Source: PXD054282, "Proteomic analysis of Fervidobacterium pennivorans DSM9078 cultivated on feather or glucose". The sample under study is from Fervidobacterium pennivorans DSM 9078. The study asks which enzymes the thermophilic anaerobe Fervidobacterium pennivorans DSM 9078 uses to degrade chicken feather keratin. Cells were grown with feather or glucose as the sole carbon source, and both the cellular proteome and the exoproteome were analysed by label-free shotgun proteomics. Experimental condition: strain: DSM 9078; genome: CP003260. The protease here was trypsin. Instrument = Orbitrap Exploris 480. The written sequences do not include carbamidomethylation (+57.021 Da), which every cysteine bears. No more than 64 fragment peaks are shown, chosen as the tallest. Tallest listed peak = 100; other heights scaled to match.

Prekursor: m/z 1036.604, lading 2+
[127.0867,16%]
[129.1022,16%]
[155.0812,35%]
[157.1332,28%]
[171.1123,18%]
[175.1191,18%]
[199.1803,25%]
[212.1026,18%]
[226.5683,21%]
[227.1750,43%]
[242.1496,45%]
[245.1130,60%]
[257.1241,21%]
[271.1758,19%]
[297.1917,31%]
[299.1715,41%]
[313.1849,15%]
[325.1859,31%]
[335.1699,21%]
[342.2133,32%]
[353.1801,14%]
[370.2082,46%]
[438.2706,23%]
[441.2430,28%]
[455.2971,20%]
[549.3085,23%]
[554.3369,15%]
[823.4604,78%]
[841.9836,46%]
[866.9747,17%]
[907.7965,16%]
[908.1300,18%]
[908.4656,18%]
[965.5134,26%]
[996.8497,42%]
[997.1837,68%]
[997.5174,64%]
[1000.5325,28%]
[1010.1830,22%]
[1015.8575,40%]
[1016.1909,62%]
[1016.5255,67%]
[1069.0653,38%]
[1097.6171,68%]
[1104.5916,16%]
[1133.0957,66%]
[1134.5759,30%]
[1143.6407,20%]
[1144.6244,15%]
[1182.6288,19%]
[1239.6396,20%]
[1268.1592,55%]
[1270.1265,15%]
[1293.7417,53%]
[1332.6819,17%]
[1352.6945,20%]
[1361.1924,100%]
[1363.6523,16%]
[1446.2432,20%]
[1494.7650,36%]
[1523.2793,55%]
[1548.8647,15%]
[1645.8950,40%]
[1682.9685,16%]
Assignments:
823.4604  y16++
1097.6171  y10
1293.7417  y12
227.1750  b2
1645.8950  y16
199.1803  a2
549.3085  y10++
866.9747  y17++
129.1022  y1-H2O
1548.8647  y15
Best match: LLLSPGPTPVPQEILLEGAK - high
Mods: none
Elemental formula: C96H162N22O28
Calculated monoisotopic mass: 2071.1929 Da
Backbone bonds with an ion: 6 of 19
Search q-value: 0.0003
Observed mass: 2071.193 Da